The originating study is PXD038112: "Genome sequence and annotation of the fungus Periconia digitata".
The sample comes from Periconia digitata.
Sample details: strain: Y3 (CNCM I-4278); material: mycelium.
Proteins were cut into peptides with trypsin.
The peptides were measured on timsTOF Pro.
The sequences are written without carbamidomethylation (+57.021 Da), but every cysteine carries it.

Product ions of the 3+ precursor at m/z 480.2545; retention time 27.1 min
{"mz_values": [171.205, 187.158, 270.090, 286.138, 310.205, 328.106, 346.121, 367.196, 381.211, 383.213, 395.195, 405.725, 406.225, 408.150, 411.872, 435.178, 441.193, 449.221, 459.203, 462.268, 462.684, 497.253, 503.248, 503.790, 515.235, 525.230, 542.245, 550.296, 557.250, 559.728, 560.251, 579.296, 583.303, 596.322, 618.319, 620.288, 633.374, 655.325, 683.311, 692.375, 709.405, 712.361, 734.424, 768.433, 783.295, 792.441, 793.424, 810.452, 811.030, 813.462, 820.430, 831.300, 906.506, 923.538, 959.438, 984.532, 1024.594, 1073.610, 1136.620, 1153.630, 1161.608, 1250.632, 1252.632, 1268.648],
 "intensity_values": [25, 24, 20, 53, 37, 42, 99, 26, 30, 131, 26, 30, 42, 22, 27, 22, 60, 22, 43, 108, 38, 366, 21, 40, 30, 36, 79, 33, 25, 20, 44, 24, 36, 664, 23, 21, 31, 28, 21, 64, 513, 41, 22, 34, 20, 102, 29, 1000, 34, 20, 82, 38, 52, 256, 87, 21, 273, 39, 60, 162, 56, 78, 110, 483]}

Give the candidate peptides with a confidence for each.
1. GLDETLTLVNHAR: high, 99%

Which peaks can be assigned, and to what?
383.213: y3 | 497.253: y4 | 596.322: y5 | 709.405: y6 | 810.452: y7 | 405.725: y7^2+ | 923.538: y8 | 462.268: y8^2+ | 1024.594: y9 | 1153.630: y10 | 1268.648: y11 | 286.138: b3 | 579.296: y5-17 | 692.375: y6-17 | 792.441: y7-18 | 793.424: y7-17 | 906.506: y8-17 | 503.790: y9-18^2+ | 1250.632: y11-18 | 346.121: internal DET | 459.203: internal LDET

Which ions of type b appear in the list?
b3.

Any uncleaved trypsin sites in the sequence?
There are none.